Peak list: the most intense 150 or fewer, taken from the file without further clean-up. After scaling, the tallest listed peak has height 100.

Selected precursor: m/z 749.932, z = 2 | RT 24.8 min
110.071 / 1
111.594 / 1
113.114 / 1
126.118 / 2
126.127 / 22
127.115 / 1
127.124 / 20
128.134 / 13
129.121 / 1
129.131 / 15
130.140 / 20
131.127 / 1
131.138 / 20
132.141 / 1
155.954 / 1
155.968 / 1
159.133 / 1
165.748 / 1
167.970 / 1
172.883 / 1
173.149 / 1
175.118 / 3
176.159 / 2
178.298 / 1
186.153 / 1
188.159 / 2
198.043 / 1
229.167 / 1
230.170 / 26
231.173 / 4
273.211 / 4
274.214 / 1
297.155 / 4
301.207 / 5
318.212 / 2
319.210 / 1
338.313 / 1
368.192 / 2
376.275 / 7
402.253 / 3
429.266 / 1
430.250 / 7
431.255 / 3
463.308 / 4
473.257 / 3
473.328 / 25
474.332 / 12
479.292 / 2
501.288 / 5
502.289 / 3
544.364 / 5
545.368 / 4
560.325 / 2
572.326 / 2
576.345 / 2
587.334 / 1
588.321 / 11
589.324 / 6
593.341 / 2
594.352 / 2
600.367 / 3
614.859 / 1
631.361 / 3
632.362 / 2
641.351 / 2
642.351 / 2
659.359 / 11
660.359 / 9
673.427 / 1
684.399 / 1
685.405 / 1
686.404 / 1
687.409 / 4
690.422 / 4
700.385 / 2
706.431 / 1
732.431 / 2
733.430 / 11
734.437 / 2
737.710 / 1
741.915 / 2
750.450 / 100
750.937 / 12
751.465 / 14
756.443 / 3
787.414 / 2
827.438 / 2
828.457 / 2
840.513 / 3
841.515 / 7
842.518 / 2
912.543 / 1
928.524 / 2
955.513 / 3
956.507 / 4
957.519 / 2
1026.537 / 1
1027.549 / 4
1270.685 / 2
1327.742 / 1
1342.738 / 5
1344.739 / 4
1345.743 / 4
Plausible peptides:
* [TMT6plex]-AQ[Deamidated]ASAPAQAPK[TMT6plex]: near certain, 99%
PTMs: a TMT 6/10/11-plex tag on the N-terminus, deamidation on Q2 and a TMT 6/10/11-plex tag on K11
Formula: C60[13C]8H113N15[15N]2O20
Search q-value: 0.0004
Protein match: Large ribosomal subunit protein eL29 (Rpl29, P47915)
Position in protein: 135-145
Organism: Mus musculus
Neutral mass: 1497.849 Da
Marked peaks: cleaved tag (230.170); y2 (473.328); tag reporter (126.127); tag reporter (127.124); tag reporter (130.140); tag reporter (131.138); tag reporter (129.131); tag reporter (128.134); y2 iso1 (474.332); b4 (588.321); b5 (659.359); b5 iso1 (660.359); b2 (430.250); y1 (376.275); b4 iso1 (589.324); b3 (501.288); y3 (544.364); b1 (301.207); internal PAQ (297.155); a1 (273.211); cleaved tag iso1 (231.173); b2 iso1 (431.255); b8 (955.513); y6 (840.513); b3 iso1 (502.289); a5 (631.361); a2 (402.253); a4 (560.325); a5 iso1 (632.362); b5-H2O (641.351); internal APAQ (368.192); b5-H2O iso1 (642.351); tag reporter (126.118); b7 (827.438); b9 (1026.537); tag reporter iso1 (132.141); a1 iso1 (274.214)

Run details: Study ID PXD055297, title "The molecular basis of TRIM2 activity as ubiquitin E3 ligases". Organisms in this study: Homo sapiens and Mus musculus. Conditions of this sample: method: TMT isobaric labelling, high pH reversed-phase fractionation, nanoLC-MS/MS DDA; fraction: fraction 10. Digestion: trypsin. Spectra were acquired by HCD fragmentation.